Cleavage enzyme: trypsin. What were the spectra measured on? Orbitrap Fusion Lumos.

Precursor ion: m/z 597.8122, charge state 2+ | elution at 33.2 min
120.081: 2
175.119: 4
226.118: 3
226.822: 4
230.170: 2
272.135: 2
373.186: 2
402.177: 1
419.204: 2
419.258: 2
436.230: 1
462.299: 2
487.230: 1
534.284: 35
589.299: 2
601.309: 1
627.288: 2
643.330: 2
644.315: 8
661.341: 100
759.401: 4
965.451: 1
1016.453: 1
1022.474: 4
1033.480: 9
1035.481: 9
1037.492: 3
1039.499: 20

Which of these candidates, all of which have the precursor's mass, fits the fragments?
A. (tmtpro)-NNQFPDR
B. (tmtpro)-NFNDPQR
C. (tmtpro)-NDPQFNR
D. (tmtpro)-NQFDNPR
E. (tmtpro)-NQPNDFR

Candidate C: (tmtpro)-NDPQFNR.

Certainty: highly likely
Annotated peaks: {"y(5)": 661.34, "b(2)": 534.28, "y(5)-17": 644.32, "y(1)": 175.12, "b(4)": 759.40, "PQ internal": 226.12, "b(1)": 419.26, "y(3)-17": 419.20, "Imm-F": 120.08, "y(2)-17": 272.14, "p-17(2+)": 589.30, "PQF internal": 373.19, "PQFN internal": 487.23, "y(3)": 436.23}